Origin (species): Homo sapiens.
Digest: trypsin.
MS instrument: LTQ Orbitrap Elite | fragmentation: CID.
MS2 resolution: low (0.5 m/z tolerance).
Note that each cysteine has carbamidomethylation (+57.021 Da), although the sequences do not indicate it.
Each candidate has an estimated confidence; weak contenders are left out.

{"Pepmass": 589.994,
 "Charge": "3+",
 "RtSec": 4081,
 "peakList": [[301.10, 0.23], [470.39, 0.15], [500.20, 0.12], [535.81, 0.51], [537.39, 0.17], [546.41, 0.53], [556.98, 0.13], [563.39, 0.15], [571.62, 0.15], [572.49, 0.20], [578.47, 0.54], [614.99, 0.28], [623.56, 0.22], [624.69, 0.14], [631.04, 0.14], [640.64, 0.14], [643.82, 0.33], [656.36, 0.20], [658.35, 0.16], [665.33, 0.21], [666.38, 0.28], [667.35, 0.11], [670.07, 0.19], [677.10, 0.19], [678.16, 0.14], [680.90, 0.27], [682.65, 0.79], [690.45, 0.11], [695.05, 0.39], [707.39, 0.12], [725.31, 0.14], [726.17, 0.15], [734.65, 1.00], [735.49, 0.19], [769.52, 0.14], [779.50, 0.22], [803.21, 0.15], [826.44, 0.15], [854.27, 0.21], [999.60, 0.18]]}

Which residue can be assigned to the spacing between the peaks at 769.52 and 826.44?
The difference is 56.92, which corresponds to glycine (G), residue mass 57.02.

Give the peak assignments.
m/z 537.39: y4
m/z 666.38: y5 +E
m/z 779.50: y6 +L
m/z 999.60: y8 +GY
m/z 500.20: y8++
m/z 556.98: y9++ +I
m/z 670.07: y11++ +IL
m/z 734.65: y12++ +E
m/z 803.21: y13++ +H
m/z 535.81: y13+++
m/z 301.10: b2 +YH
m/z 656.36: b5 +EIL
m/z 769.52: b6 +I
m/z 826.44: b7 +G
m/z 667.35: y5 isotope

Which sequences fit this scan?
YHEILIGYLEYVKK 99%

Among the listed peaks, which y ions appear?
y4, y5, y6, y8, y9, y11, y12 and y13.

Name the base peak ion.
The ion y12++ accounts for m/z 734.65: the last 12 residues (EILIGYLEYVKK), charge 2+.

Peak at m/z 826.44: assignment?
The identity of the m/z 826.44 peak is b7: the first 7 residues (YHEILIG), charge 1+.